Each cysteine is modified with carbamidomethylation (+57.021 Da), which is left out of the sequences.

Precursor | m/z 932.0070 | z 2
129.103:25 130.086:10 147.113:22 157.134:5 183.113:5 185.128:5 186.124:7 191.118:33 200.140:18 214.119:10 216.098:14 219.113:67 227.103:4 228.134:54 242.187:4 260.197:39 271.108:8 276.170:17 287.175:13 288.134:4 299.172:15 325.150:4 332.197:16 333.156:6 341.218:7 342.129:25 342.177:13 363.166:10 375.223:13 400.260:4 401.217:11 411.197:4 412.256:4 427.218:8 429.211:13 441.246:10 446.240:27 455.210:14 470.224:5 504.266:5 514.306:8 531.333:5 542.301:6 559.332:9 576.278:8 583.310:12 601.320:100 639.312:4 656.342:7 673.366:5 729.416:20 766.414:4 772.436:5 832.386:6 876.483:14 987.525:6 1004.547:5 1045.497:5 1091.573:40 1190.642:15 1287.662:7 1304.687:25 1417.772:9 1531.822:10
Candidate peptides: {"FAINLNVSQFKPEDLK": "near certain, 99%"}
Calculated mass: 1861.9938 Da; Precursor error: +3.0 ppm; Matched intensity: 86%; Bonds covered: 14 of 15; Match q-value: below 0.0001; Residues whose order the peaks leave open: F1-A2
Assigned peaks:
129.103 25 y1-H2O
130.086 10 y1-NH3
147.113 22 y1
157.134 5 int. AI-CO
183.113 5 ?
185.128 5 int. AI
186.124 7 int. NV-CO
191.118 33 a2
200.140 18 int. IN-CO
214.119 10 int. NV
216.098 14 int. SQ
219.113 67 b2
227.103 4 int. PE
228.134 54 int. IN
242.187 4 y2-H2O
260.197 39 y2
271.108 8 ?
276.170 17 int. FK
287.175 13 ?
288.134 4 ?
299.172 15 int. AIN
325.150 4 ?
332.197 16 b3
333.156 6 ?
341.218 7 int. INL
342.129 25 int. PED
342.177 13 int. NLN
363.166 10 int. SQF
375.223 13 y3
400.260 4 ?
401.217 11 ?
411.197 4 ?
412.256 4 int. AINL
427.218 8 ?
429.211 13 b4-NH3
441.246 10 int. NLNV
446.240 27 b4
455.210 14 ?
470.224 5 int. KPED
504.266 5 y4
514.306 8 ?
531.333 5 ?
542.301 6 b5-NH3
559.332 9 ?
576.278 8 ?
583.310 12 y5-H2O
601.320 100 y5
639.312 4 ?
656.342 7 b6-NH3
673.366 5 b6
729.416 20 y6
766.414 4 y13++
772.436 5 b7
832.386 6 ?
876.483 14 y7
987.525 6 b9
1004.547 5 y8
1045.497 5 ?
1091.573 40 y9
1190.642 15 y10
1287.662 7 y11-NH3
1304.687 25 y11
1417.772 9 y12
1531.822 10 y13

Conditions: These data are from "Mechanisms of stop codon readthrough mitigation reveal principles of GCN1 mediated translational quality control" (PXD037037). The study's record names Caenorhabditis elegans and Homo sapiens. The proteins were cleaved with trypsin. Acquired on Q Exactive HF with HCD.